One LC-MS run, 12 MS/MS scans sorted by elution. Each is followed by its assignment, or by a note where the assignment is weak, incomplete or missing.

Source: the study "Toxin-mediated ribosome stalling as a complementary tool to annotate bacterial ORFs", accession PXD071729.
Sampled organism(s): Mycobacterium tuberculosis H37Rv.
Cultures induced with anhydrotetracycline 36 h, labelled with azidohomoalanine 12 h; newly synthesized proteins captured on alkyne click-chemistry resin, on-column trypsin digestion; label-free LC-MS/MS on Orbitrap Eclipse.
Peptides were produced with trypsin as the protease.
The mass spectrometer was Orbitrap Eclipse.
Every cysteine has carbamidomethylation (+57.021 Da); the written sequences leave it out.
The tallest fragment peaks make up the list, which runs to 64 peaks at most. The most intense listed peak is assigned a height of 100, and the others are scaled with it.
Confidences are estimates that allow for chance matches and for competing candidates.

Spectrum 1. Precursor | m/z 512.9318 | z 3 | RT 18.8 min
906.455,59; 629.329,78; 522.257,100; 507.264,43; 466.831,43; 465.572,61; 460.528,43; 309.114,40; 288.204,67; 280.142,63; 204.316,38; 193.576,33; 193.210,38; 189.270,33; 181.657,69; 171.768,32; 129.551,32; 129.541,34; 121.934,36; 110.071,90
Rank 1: AAHTIHGGHTHELR, good, 90%
Mass error: +2.0 ppm
Intensity explained: 50%
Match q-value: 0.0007
Neutral mass: 1535.774 Da
Order not fixed by the main ion series: T4-I5, G7-E12, L13-R14
Assignments: 110.071 is H immonium, 280.142 is b3+, 288.204 is y2+, 465.572 is y12+++, 522.257 is y9++, 629.329 is y11++, 906.455 is y8+

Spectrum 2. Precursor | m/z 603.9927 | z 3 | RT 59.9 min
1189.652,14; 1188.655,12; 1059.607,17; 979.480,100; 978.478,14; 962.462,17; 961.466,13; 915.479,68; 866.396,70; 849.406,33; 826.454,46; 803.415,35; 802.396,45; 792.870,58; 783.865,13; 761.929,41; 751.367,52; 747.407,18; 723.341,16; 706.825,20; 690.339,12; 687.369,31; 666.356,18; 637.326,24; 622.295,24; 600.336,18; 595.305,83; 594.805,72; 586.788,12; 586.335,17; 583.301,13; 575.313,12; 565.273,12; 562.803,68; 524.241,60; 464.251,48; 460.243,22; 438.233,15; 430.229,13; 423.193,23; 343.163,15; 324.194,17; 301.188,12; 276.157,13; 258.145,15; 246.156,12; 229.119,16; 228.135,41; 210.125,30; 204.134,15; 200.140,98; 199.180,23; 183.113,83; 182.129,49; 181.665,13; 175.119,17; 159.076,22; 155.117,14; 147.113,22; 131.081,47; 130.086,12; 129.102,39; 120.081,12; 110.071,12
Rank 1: SAEGGARPVIASIHPYGK, good, 90%
Mass error: +1.6 ppm
Intensity explained: 16%
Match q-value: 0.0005
Neutral mass: 1808.956 Da
Order not fixed by the main ion series: S1-A2, G4-H14, P15-Y16
Assignments: 110.071 is H immonium, 129.102 is y1-H2O+, 130.086 is y1-NH3+, 131.081 is a2+, 147.113 is y1+, 159.076 is b2+, 204.134 is y2+, 464.251 is y4+, 761.929 is y15++, 826.454 is y16++
Likely also present: QVLDNLTM(ox)EK (2+), giving 228.135 is b2+, 276.157 is y2+, 423.193 is y3+, 524.241 is y4+, 637.326 is y5+, 751.367 is y6+, 866.396 is y7+, 979.480 is y8+

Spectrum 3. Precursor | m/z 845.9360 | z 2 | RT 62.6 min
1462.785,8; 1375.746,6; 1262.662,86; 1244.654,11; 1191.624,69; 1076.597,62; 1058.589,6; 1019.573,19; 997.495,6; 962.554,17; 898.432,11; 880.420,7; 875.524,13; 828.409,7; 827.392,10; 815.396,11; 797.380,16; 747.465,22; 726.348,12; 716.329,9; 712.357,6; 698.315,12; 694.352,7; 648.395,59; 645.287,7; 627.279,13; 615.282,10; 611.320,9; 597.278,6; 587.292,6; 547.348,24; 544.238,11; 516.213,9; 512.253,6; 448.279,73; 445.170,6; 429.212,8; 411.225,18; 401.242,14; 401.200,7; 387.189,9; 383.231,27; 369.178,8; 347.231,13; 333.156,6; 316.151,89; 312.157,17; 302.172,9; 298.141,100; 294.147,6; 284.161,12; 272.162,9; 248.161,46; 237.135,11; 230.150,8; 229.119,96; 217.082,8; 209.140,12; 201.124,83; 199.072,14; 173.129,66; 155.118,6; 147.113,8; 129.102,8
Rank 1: HVVIVADEPSGPDDLK, tentative, 55%; alternatively HARFGVTQPRGDGHR, speculative, 15%; alternatively something unlisted, speculative, 30%
More than one peptide fits the precursor and some of the fragments.
Neutral mass: 1689.857 Da
Assignments (top candidate): 129.102 is y1-H2O+, 147.113 is y1+, 209.140 is a2+, 237.135 is b2+, 587.292 is y5+, 716.329 is b14++, 828.409 is y8+
Likely also present: VESIADGGSQVTVTVTK (2+), giving 229.119 is b2+, 248.161 is y2+, 316.151 is b3+, 347.231 is y3+, 448.279 is y4+, 547.348 is y5+, 648.395 is y6+, 747.465 is y7+, 875.524 is y8+, 962.554 is y9+, 1019.573 is y10+, 1076.597 is y11+, 1191.624 is y12+, 1262.662 is y13+, 1375.746 is y14+

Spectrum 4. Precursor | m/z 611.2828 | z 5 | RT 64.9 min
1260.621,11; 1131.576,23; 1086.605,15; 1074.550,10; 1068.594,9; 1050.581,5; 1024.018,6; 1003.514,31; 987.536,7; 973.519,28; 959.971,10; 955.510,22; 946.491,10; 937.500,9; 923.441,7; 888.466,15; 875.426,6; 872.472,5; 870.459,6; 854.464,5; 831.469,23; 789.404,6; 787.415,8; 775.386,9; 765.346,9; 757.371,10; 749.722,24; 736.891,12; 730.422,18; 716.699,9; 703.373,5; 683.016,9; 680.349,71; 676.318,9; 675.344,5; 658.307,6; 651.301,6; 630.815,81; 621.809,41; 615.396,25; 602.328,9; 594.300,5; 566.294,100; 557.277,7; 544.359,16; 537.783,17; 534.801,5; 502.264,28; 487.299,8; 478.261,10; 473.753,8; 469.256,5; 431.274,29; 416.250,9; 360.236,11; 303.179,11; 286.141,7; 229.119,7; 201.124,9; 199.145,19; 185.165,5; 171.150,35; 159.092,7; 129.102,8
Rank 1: VQATGHQVIWQCDPMHGNTHESSTGFK, tentative, 60%; alternatively something unlisted, tentative, 40%
Neutral mass: 3051.378 Da
Assignments: 129.102 is y1-H2O+, 159.092 is W immonium, 594.300 is b6+, 651.301 is y12++, 765.346 is y14++
Likely also present: KVVVTKDETTIVEGAGDTDAIAGR (4+), giving 303.179 is y3+, 487.299 is y5+, 602.328 is y6+, 703.373 is y7+, 875.426 is y9+

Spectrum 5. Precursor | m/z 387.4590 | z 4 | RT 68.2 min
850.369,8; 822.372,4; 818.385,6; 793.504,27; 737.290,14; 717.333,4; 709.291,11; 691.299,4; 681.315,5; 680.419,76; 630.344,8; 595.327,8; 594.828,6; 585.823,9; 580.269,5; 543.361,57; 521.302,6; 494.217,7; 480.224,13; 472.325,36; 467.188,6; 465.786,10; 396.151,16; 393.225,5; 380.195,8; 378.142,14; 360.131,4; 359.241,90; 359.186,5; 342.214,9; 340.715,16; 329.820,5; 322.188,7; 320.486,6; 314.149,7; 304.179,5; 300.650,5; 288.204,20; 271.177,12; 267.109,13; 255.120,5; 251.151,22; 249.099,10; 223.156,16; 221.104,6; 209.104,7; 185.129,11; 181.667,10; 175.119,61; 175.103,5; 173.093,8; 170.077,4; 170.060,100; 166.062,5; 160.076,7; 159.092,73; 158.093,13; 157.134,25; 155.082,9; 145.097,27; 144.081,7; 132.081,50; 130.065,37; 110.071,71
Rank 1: WTAEEHLHAIALR, firm, 99%
Mass error: +1.1 ppm
Intensity explained: 70%
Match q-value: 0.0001
Neutral mass: 1545.807 Da
Order not fixed by the main ion series: W1-T2
Assignments: 110.071 is H immonium, 145.097 is TA-CO internal, 155.082 is TA-H2O internal, 157.134 is AI-CO internal, 158.093 is y1-NH3+, 159.092 is W immonium, 173.093 is TA internal, 175.119 is y1+, 185.129 is AI internal, 209.104 is HA internal, 223.156 is HL-CO internal, 249.099 is EH-H2O internal, 251.151 is HL internal, 267.109 is EH internal, 271.177 is y2-NH3+, 288.204 is y2+, 322.188 is LHA internal, 340.715 is y6++, 342.214 is y3-NH3+, 359.241 is y3+, 378.142 is EEH-H2O internal, 380.195 is EHL internal, 393.225 is HAIA internal, 396.151 is EEH internal, 465.786 is y8++, 467.188 is AEEH internal, 472.325 is y4+, 521.302 is y9-H2O++, 543.361 is y5+, 585.823 is y10-H2O++, 594.828 is y10++, 595.327 is y10++ iso1, 630.344 is y11++, 680.419 is y6+, 793.504 is y7+

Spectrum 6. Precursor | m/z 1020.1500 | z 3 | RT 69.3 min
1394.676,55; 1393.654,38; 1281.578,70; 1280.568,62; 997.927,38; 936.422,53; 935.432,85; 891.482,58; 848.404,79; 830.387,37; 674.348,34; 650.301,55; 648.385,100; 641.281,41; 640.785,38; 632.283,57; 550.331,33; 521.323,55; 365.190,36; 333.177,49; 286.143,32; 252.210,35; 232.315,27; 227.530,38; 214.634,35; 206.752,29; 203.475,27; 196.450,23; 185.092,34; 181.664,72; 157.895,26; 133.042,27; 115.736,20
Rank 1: LANHLVDQGCDGLVVSGTTGESPTTTDGEK, good, 90%
Mass error: +2.8 ppm
Intensity explained: 51%
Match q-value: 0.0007
Neutral mass: 3057.428 Da
Order not fixed by the main ion series: L1-V6, D7-G12, V14-E21, P23-T24, T25-D27, G28-K30
Assignments: 133.042 is C(cam) immonium, 185.092 is SP internal, 286.143 is DGL internal, 333.177 is y3+, 632.283 is y6-H2O+, 640.785 is b12++, 648.385 is b6+, 650.301 is y6+, 830.387 is y8-H2O+, 848.404 is y8+, 935.432 is y9+, 1280.568 is b12+, 1281.578 is b12+ iso1, 1393.654 is b13+

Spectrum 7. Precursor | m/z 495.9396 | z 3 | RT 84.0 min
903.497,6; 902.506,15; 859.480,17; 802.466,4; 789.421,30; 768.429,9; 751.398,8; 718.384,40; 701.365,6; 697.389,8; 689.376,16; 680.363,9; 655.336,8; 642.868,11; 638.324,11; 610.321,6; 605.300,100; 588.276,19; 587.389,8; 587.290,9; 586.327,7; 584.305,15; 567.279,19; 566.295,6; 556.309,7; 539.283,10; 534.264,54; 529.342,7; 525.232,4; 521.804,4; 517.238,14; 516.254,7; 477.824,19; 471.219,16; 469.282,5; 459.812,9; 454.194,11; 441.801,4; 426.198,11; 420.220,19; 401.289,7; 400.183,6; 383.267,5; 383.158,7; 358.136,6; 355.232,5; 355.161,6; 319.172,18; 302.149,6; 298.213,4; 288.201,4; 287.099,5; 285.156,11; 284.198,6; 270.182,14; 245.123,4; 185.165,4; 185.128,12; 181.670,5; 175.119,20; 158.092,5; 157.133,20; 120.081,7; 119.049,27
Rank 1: LADNGILAIANTGSR, firm, 99%
Mass error: +1.5 ppm
Intensity explained: 67%
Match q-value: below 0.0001
Neutral mass: 1484.797 Da
Order not fixed by the main ion series: L1-A2, D3-G5, G13-S14
Assignments: 157.133 is a2+, 158.092 is y1-NH3+, 175.119 is y1+, 185.128 is b2+, 245.123 is y2-NH3+, 284.198 is GIL internal, 285.156 is NGI internal, 287.099 is DNG internal, 298.213 is ILA internal, 302.149 is y3-NH3+, 319.172 is y3+, 355.232 is GILA internal, 358.136 is ADNG internal, 400.183 is DNGI internal, 420.220 is y4+, 454.194 is b5-NH3+, 471.219 is b5+, 516.254 is y5-H2O+, 517.238 is y5-NH3+, 534.264 is y5+, 556.309 is a6+, 566.295 is b6-H2O+, 567.279 is b6-NH3+, 584.305 is b6+, 587.290 is y6-H2O+, 588.276 is y6-NH3+, 605.300 is y6+, 680.363 is b7-NH3+, 697.389 is b7+, 718.384 is y7+, 751.398 is b8-NH3+, 768.429 is b8+, 789.421 is y8+, 902.506 is y9+

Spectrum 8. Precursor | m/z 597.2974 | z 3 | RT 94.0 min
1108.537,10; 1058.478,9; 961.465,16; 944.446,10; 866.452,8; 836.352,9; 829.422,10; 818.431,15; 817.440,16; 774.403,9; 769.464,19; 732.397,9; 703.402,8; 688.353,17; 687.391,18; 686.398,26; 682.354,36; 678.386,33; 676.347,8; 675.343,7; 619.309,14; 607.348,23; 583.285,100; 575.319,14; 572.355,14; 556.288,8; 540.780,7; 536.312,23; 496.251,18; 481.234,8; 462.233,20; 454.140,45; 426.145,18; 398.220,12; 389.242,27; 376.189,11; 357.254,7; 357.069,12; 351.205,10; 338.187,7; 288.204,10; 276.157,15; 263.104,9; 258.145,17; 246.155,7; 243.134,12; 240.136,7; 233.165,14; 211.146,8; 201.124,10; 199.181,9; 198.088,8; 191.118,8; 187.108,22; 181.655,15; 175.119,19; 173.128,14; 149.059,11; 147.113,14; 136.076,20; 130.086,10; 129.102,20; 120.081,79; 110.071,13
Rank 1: FKEDVINDFVSSYAR, firm, 99%
Mass error: +1.2 ppm
Intensity explained: 34%
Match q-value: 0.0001
Neutral mass: 1788.870 Da
Order not fixed by the main ion series: F1-V5, S12-Y13
Assignments: 120.081 is F immonium, 136.076 is Y immonium, 175.119 is y1+, 246.155 is y2+, 481.234 is b8++, 496.251 is y4+, 583.285 is y5+, 619.309 is b5+, 682.354 is y6+, 732.397 is b6+, 829.422 is y7+, 944.446 is y8+, 961.465 is b8+, 1058.478 is y9+, 1108.537 is b9+

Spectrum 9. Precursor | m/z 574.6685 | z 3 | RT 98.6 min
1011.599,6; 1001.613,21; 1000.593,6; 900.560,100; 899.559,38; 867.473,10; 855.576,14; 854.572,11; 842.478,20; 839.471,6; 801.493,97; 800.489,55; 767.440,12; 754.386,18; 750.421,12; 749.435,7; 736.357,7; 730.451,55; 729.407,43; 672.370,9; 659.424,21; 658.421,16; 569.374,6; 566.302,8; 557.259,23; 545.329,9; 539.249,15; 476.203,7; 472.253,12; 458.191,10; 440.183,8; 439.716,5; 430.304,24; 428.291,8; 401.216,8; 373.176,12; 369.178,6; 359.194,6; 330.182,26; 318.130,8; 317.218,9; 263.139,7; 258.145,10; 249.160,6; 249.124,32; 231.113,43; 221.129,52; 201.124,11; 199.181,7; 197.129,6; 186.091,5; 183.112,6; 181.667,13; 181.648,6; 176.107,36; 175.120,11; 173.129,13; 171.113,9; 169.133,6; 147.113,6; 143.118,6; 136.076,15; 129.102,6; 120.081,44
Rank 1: QVIANGLAIIGVTAPER, good, 90%
Mass error: +0.1 ppm
Intensity explained: 8%
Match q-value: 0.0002
Neutral mass: 1720.984 Da
Order not fixed by the main ion series: Q1-A8, I10-G11, V12-T13, P15-E16
Assignments: 175.120 is y1+, 401.216 is y3+, 472.253 is y4+, 672.370 is y6+, 749.435 is b8-H2O+, 750.421 is b8-NH3+, 767.440 is b8+, 842.478 is y8+
Likely also present: FTVAALDLGIK (2+), giving 147.113 is y1+, 249.124 is b2+, 317.218 is y3+, 430.304 is y4+, 545.329 is y5+, 658.421 is y6+, 800.489 is y8+, 899.559 is y9+

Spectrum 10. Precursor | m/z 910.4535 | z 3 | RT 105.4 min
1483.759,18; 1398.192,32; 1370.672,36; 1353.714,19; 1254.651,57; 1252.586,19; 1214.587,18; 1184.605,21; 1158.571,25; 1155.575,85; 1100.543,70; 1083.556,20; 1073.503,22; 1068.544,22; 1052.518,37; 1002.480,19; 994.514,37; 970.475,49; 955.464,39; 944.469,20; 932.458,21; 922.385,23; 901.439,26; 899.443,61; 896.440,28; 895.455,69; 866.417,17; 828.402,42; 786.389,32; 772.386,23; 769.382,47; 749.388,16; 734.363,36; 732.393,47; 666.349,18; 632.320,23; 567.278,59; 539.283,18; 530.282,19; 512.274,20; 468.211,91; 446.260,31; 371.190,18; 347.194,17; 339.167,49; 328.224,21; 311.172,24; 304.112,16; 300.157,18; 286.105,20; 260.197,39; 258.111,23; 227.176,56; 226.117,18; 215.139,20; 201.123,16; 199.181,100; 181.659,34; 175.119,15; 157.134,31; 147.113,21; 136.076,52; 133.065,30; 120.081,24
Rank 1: LITSDPTDAANFLDATLAAGHEGVMAK, good, 90%
Mass error: +0.3 ppm
Intensity explained: 33%
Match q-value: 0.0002
Neutral mass: 2728.339 Da
Order not fixed by the main ion series: S4-D5, P6-F12, D14-A15, G20-A26
Assignments: 120.081 is F immonium, 147.113 is y1+, 199.181 is a2+, 201.123 is y2-NH3+, 227.176 is b2+, 258.111 is DAA internal, 286.105 is TSD-H2O internal, 300.157 is LDA internal, 304.112 is TSD internal, 328.224 is b3+, 512.274 is b5-H2O+, 530.282 is b5+, 828.402 is y8+, 896.440 is b9-H2O+, 899.443 is y9+, 970.475 is y10+, 1083.556 is y11+, 1100.543 is y22++, 1184.605 is y12+, 1370.672 is y14+, 1483.759 is y15+

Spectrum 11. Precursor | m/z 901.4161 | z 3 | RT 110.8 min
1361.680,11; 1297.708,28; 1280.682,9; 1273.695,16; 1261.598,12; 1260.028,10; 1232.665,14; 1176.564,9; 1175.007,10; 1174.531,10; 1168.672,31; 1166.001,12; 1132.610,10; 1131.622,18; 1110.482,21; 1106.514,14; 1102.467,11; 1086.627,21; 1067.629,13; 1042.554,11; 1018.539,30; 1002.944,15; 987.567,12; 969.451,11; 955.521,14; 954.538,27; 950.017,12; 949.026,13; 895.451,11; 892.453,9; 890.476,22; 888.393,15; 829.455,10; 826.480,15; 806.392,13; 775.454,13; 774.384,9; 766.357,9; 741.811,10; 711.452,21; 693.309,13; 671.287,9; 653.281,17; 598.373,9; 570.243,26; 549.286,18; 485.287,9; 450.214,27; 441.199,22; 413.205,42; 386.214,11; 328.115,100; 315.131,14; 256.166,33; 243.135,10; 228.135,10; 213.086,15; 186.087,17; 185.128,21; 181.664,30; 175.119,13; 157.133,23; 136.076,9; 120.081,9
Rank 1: AIAVQSEEVYNNFMHYLTGCAER, good, 90%
Mass error: -0.0 ppm
Intensity explained: 19%
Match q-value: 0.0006
Neutral mass: 2701.226 Da
Order not fixed by the main ion series: A1-I2, V4-Q5, S6-V9, Y10-M14, T18-E22
Assignments: 120.081 is F immonium, 136.076 is Y immonium, 157.133 is a2+, 175.119 is y1+, 185.128 is b2+, 256.166 is b3+, 693.309 is y6+, 806.392 is y7+, 888.393 is y14++, 969.451 is y8+, 1106.514 is y9+, 1110.482 is y18++, 1166.001 is y19-NH3++

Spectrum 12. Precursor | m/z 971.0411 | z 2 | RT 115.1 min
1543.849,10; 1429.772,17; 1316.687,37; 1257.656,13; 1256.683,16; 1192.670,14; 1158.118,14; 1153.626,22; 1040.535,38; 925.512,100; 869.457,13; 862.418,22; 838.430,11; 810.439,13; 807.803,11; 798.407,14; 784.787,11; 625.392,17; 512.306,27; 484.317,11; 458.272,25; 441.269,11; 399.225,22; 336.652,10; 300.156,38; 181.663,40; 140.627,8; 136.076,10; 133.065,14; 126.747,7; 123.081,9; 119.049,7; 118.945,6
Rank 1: ADLVLLYIDPAALDSPVR, good, 90%
Mass error: +3.0 ppm
Intensity explained: 59%
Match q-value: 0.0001
Neutral mass: 1940.068 Da
Order not fixed by the main ion series: A1-L3, P10-D14, S15-R18
Assignments: 136.076 is Y immonium, 300.156 is b3+, 399.225 is b4+, 441.269 is DLVL internal, 458.272 is y4+, 484.317 is a5+, 512.306 is b5+, 625.392 is b6+, 925.512 is y9+, 1040.535 is y10+, 1153.626 is y11+, 1316.687 is y12+, 1429.772 is y13+